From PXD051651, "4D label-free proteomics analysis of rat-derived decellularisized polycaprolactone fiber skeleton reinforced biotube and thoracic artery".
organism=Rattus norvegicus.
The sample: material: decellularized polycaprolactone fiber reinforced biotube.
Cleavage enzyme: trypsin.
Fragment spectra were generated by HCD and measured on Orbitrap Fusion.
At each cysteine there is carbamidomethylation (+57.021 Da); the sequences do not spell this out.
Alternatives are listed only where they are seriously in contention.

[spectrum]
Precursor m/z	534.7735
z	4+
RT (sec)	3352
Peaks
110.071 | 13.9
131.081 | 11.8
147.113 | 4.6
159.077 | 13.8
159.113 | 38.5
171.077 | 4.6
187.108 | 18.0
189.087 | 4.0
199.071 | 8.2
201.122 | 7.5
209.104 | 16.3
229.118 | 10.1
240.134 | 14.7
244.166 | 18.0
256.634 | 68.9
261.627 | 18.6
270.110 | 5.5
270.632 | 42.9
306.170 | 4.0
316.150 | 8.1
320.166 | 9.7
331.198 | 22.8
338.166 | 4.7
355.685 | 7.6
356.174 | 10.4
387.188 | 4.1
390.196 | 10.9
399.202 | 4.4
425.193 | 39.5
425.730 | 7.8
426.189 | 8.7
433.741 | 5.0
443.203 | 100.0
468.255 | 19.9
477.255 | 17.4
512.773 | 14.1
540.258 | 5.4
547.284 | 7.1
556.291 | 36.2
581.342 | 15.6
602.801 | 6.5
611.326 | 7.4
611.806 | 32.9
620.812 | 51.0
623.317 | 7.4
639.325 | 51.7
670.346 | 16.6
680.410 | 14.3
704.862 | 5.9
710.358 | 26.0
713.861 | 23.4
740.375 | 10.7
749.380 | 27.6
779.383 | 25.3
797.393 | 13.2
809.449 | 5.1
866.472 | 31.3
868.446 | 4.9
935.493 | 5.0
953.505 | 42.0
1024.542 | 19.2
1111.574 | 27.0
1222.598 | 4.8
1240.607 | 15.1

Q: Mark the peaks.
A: {"147.11": "y1", "244.17": "y2", "331.20": "y3", "468.26": "y4", "581.34": "y5", "680.41": "y6", "809.45": "y7", "866.47": "y8", "433.74": "y8++", "953.51": "y9", "477.26": "y9++", "1024.54": "y10", "512.77": "y10++", "1111.57": "y11", "556.29": "y11++", "1240.61": "y12", "620.81": "y12++", "670.35": "y13++", "713.86": "y14++", "749.38": "y15++", "209.10": "b2", "356.17": "b3", "443.20": "b4", "540.26": "b5", "270.63": "b5++", "639.33": "b6", "320.17": "b6++", "710.36": "b7", "355.69": "b7++", "797.39": "b8", "399.20": "b8++", "935.49": "y9-H2O", "547.28": "y11-H2O++", "1222.60": "y12-H2O", "611.81": "y12-H2O++", "704.86": "y14-H2O++", "740.38": "y15-H2O++", "338.17": "b3-H2O", "425.19": "b4-H2O", "261.63": "b5-H2O++", "779.38": "b8-H2O", "390.20": "b8-H2O++", "611.33": "a6", "131.08": "int AS-CO", "159.08": "int AS", "159.11": "int SV-CO", "187.11": "int SV", "201.12": "int VE-CO", "229.12": "int VE", "316.15": "int SVE", "387.19": "int ASVE", "110.07": "Imm-H"}

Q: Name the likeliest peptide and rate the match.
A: HAFSPVASVESASGEVLHSPK 0.99